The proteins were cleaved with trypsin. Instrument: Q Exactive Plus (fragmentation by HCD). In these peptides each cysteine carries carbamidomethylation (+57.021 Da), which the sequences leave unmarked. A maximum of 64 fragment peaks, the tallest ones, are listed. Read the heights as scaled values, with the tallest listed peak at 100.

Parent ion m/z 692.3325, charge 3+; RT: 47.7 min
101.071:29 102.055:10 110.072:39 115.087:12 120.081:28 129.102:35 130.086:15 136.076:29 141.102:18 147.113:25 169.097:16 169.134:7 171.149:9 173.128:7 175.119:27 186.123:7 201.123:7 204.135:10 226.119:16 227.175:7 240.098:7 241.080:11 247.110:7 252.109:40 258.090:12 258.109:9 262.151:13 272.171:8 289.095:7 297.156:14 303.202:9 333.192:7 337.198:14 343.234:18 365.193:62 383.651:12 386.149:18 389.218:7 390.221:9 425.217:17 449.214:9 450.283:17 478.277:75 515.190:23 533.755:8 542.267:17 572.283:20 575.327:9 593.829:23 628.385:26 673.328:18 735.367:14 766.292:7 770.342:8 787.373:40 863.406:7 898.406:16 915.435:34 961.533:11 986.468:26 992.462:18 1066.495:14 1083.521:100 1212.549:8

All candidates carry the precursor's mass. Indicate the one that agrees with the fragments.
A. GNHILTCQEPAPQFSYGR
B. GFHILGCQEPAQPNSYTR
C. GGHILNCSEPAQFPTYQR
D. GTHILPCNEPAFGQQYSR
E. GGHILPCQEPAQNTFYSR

E, i.e. GGHILPCQEPAQNTFYSR. b and y ion matches: 1 for A, 1 for B, 4 for C, 3 for D and 16 for E.

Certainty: 99%
Explained peaks:
1083.521 → y9
478.277 → b5
365.193 → b4
252.109 → b3
787.373 → y6
110.072 → Imm-H
915.435 → y7
101.071 → Imm-Q
136.076 → Imm-Y
120.081 → Imm-F
175.119 → y1
986.468 → y8
515.190 → internal PCQE
572.283 → y4
673.328 → y5
992.462 → b9
386.149 → internal PCQ
141.102 → internal PA-CO
542.267 → y9 2+
425.217 → y3
450.283 → a5
898.406 → y7-NH3
169.097 → internal PA
297.156 → internal PAQ
735.367 → b7
1066.495 → y9-NH3
337.198 → a4
262.151 → y2
258.090 → internal PC
102.055 → Imm-E
575.327 → b6
258.109 → internal QE
449.214 → y7-H2O 2+
770.342 → y6-NH3
533.755 → y9-NH3 2+
289.095 → internal CQ
227.175 → internal IL
240.098 → internal QE-H2O